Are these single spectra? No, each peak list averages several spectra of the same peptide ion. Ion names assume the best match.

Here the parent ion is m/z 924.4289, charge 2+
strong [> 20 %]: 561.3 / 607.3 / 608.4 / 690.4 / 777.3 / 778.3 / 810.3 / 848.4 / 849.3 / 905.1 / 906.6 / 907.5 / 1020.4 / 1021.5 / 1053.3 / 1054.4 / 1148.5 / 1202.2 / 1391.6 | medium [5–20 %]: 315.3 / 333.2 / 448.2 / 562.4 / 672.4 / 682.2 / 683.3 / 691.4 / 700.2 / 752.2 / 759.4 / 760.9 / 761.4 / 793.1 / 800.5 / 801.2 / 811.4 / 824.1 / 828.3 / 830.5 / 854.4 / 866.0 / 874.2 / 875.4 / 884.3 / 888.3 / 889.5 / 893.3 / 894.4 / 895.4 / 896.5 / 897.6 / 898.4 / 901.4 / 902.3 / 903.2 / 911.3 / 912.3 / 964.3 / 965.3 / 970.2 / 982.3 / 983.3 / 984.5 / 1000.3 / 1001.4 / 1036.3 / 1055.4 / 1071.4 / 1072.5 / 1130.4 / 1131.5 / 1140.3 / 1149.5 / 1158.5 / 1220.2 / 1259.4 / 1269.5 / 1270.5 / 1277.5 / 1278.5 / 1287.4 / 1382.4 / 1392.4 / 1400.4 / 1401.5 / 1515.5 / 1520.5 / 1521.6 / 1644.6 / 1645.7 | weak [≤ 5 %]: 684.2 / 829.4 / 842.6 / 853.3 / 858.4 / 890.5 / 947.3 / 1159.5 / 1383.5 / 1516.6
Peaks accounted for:
* 333.2 = y3
* 448.2 = y4
* 561.3 = y5
* 690.4 = y6
* 777.3 = y7
* 848.4 = y8
* 1020.4 = y10
* 1148.5 = y11
* 1277.5 = y12
* 1391.6 = y13
* 1520.5 = y14
* 760.9 = y14^2
* 700.2 = b6
* 828.3 = b7
* 1000.3 = b9
* 1071.4 = b10
* 1158.5 = b11
* 1287.4 = b12
* 1644.6 = b15
* 759.4 = y7-18
* 830.5 = y8-18
* 1131.5 = y11-17
* 682.2 = b6-18
* 911.3 = b8-18
* 1054.4 = b10-17
* 1269.5 = b12-18
* 800.5 = a7
* 810.3 = b7-18 or y15^2
* 901.4 = y9-18 or a8
* 562.4 = y5 iso1
* 691.4 = y6 iso1
* 778.3 = y7 iso1
* 829.4 = b7 iso1
* 849.3 = y8 iso1
* 912.3 = b8-18 iso1
* 1001.4 = b9 iso1
* 1021.5 = y10 iso1
* 1055.4 = b10-17 iso1
* 1072.5 = b10 iso1
* 1149.5 = y11 iso1
* 1159.5 = b11 iso1
* 1278.5 = y12 iso1
* 1392.4 = y13 iso1
* 1521.6 = y14 iso1
* 1645.7 = b15 iso1
Best match: EVVENEQTAASELDEGK [0.99]
Modified residues: none
Chemical formula: C75H122N20O34
Stretches of unproven order: E1-V3, T8-A9, G16-K17

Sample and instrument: Species of origin: Rattus norvegicus. The spectra were recorded with CID fragmentation. The fragment scans are low resolution (about ±0.5 m/z).